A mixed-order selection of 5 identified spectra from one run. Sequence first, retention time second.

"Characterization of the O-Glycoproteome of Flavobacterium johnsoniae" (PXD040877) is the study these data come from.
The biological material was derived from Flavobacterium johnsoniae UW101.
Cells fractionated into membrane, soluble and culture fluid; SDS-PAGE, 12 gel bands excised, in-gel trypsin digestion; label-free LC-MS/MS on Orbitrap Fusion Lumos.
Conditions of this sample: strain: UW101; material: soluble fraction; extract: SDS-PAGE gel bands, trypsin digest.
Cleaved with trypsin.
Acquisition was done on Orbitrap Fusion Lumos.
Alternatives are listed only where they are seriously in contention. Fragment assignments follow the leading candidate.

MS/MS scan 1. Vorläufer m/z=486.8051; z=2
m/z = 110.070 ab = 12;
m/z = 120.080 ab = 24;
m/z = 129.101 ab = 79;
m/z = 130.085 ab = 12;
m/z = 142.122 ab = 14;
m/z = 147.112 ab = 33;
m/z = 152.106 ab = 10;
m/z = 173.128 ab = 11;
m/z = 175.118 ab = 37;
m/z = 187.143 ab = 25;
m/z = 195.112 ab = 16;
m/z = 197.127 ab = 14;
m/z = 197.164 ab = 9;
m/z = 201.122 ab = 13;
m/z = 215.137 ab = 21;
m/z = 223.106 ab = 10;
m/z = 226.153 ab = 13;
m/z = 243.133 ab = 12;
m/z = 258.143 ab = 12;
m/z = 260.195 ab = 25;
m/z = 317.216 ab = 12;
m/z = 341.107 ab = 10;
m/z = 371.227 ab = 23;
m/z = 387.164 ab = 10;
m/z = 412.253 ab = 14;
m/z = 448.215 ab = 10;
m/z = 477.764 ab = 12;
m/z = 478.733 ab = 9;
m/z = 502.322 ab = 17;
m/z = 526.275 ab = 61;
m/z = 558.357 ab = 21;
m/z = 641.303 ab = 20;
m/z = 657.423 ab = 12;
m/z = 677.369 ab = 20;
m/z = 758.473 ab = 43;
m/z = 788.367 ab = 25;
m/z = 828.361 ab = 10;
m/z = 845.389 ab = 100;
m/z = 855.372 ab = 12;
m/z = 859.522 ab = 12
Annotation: 129.10 y1-18, 758.47 y7, 147.11 y1, 187.14 a2, 260.20 y2, 371.23 y7-17^2, 558.36 y5, 215.14 b2, 197.13 b2-18, 412.25 int. LQGI, 859.52 y8, 317.22 y3, 130.09 y1-17, 657.42 y6
Proposed sequence: LTTVLQGIK
Confidence: very high
Further peaks fit a co-eluting peptide: KGFDFGFR, 2+, precursor 487.25. Ions: 175.12 y1, 448.22 b4, 526.28 y4, 641.30 y5, 788.37 y6, 845.39 y7
Retention time: 30.5 min

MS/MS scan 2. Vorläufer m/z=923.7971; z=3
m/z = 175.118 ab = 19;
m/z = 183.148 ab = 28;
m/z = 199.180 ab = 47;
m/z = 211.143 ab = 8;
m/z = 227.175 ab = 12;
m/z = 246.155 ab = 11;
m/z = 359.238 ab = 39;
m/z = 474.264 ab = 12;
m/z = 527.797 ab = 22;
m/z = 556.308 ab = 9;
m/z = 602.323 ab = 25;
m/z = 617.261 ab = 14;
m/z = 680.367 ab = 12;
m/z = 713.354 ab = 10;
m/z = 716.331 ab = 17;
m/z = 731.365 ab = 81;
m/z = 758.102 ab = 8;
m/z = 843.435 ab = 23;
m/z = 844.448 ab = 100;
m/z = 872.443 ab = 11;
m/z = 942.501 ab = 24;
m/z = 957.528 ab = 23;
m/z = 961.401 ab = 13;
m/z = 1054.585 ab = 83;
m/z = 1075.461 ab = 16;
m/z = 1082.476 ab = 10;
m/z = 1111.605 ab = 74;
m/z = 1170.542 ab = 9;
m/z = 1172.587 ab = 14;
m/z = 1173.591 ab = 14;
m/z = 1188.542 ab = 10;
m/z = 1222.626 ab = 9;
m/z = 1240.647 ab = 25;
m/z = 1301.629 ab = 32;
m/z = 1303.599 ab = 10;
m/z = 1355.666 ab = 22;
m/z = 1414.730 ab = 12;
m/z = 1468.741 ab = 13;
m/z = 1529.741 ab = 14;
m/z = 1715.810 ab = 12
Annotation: 844.45 y7, 1054.59 y9, 731.37 y6, 1111.61 y10, 199.18 a2, 359.24 y3, 1301.63 b12, 183.15 int. PI-28, 602.32 y5, 1240.65 y11, 942.50 b9, 957.53 y8, 843.44 b8, 527.80 y9^2, 1355.67 y12, 175.12 y1, 1173.59 b11 M+1, 1529.74 b14, 1172.59 b11, 227.18 b2, 474.26 y4, 680.37 b7, 1715.81 b16, 246.16 y2, 713.35 y6-18, 1222.63 y11-18, 556.31 y10^2, 211.14 int. PI
Proposed sequence: IIGATSHYVTEELDEGPIIEQDIAR
Confidence: very high
Retention time: 37.9 min

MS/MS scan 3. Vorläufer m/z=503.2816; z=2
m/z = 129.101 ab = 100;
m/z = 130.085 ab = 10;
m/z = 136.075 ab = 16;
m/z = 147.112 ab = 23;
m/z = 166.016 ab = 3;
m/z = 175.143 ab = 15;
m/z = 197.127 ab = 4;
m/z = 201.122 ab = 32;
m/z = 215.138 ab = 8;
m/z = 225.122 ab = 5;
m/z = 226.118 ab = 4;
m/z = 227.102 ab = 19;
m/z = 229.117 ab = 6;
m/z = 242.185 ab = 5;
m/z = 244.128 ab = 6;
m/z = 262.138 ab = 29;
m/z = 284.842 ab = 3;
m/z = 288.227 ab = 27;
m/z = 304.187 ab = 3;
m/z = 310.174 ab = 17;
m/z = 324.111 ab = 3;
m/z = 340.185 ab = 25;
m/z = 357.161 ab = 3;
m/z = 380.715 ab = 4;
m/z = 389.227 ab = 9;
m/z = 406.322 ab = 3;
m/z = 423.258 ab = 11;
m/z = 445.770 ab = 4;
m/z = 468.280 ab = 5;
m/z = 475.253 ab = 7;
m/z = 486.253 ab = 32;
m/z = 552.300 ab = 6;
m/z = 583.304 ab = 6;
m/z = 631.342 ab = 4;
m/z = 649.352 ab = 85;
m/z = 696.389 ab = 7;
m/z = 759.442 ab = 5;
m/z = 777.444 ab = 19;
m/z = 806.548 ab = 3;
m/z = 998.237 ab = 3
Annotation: 129.10 y1-18, 649.35 y5, 201.12 a2, 340.19 b3-17, 147.11 y1, 227.10 int. PE, 777.44 y6, 310.17 y2, 136.08 immonium Y, 423.26 y3, 130.09 y1-17, 389.23 y6^2, 696.39 b6, 552.30 y4, 229.12 b2, 583.30 b5, 242.19 int. LK, 468.28 int. LKPE, 759.44 y6-18, 380.72 y6-17^2, 631.34 y5-18, 445.77 y7^2
Proposed sequence: DLKPEIYK
Confidence: very high
Retention time: 25.4 min

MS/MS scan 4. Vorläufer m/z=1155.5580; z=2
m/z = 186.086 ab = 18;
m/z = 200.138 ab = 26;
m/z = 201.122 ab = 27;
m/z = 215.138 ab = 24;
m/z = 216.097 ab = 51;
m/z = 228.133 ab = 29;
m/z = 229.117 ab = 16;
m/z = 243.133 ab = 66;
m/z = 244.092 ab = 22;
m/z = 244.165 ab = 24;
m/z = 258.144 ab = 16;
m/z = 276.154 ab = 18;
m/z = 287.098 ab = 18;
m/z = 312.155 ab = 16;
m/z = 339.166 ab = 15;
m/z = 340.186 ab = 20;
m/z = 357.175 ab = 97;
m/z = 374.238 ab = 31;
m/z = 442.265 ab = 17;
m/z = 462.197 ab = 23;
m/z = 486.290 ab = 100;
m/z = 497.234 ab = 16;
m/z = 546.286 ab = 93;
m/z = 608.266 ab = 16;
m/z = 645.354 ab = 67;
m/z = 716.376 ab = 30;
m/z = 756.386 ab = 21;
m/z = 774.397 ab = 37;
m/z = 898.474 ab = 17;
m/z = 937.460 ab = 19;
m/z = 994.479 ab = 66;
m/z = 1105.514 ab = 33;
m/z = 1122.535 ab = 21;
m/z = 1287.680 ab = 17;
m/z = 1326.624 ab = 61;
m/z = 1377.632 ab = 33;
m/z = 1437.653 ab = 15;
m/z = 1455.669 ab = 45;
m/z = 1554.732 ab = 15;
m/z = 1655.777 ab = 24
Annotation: 357.18 b3, 546.29 y5, 645.35 y6, 243.13 b2, 994.48 y9, 1326.62 y12, 216.10 int. EN-28, 1455.67 y13, 774.40 y7, 1105.51 y10-17, 374.24 y3, 228.13 int. NL, 201.12 int. TV, 200.14 int. NL-28, 1655.78 y15, 215.14 a2, 462.20 int. EGFQ, 244.09 int. EN, 1122.54 y10, 756.39 b7, 937.46 y8, 186.09 int. GQ, 287.10 int. GDN, 229.12 int. VE, 1554.73 y14, 1437.65 y13-18, 339.17 b3-18
Proposed sequence: IENLGQTVEGFQGYEVGDNIK
Confidence: very high
Retention time: 37.9 min

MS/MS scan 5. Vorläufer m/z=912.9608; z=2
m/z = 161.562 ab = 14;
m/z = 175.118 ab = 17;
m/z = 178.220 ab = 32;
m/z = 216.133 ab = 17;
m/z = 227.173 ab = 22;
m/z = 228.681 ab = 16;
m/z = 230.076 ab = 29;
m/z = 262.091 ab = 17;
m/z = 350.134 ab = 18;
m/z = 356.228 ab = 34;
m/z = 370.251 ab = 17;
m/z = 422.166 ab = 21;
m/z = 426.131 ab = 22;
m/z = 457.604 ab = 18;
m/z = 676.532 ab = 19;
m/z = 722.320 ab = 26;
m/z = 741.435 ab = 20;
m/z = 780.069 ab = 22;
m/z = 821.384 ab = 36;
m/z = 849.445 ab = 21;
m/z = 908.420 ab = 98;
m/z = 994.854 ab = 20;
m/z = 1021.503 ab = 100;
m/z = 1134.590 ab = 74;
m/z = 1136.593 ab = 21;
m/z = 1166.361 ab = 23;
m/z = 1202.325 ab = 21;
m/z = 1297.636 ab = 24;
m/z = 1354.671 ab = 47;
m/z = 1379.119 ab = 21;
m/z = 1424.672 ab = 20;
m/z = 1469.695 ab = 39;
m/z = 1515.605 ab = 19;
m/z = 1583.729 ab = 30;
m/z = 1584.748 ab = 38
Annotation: 1021.50 y9, 908.42 y8, 1134.59 y10, 1354.67 y12, 1469.70 y13, 821.38 y7, 356.23 b3, 1583.73 y14, 230.08 int. ND, 722.32 y6, 227.17 int. LL, 175.12 y1
Proposed sequence: LKNDGYLLSVC[+57.0215]SNSVR
Confidence: very high
Retention time: 29.6 min